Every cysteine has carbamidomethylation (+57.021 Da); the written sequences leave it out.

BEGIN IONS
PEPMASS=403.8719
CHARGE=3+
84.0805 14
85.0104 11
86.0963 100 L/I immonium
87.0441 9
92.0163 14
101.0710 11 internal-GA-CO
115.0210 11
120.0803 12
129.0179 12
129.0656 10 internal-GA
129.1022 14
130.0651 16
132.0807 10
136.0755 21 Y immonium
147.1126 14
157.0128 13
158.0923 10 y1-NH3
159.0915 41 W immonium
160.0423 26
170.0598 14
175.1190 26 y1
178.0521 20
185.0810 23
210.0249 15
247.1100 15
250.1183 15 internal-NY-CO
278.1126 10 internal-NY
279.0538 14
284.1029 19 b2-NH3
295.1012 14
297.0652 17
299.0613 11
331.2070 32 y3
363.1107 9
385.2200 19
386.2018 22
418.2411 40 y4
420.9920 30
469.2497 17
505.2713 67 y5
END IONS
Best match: WNYGALSSGVR, probability 0.90
Modifications: none
Calculated mass: 1208.5938 Da
Error: +0.0 ppm
Backbone bonds with an ion: 4 of 10
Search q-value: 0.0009
Neutral mass: 1208.594 Da
Order not shown by the fragments: W1-L6, G9-V10

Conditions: The sample material stems from Mus musculus. The study examines how loss of the IQ-motif protein IQCN causes sperm head defects and fertilization failure. Calmodulin was immunoprecipitated from testes of wild-type and Iqcn knockout mice (two per group) and co-precipitated proteins were quantified label-free by LC-MS to find calmodulin-binding proteins altered by IQCN loss. Proteins were digested with trypsin. Measured on Q Exactive HF. Charge deconvolution was applied to those fragments whose charge was readable.